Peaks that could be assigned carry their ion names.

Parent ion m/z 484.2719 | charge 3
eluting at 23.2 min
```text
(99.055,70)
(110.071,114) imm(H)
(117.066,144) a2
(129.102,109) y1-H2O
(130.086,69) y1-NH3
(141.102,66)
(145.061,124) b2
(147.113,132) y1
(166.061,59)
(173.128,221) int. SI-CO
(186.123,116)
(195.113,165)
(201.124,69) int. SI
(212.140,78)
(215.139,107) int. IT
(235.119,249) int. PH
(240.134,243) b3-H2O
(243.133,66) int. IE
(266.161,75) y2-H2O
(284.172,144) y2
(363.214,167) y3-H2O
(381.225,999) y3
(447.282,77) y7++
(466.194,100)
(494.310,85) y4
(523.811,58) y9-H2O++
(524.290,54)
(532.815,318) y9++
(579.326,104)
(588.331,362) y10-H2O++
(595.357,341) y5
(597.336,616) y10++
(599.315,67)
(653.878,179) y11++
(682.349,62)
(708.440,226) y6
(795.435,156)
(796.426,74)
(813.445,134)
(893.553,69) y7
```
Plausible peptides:
1. GSIEGNK[+57.0215]ITIPHK (high, 90%)
Mass error: -0.1 ppm
Share of listed intensity explained: 80%
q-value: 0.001
Protein's organism: Prevotella intermedia

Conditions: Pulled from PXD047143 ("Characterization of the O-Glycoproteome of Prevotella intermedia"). The biological material was derived from Prevotella intermedia ATCC 25611 = DSM 20706. Sample conditions: strain: ATCC 25611. Proteins were digested with trypsin. Spectra from Orbitrap Fusion Lumos.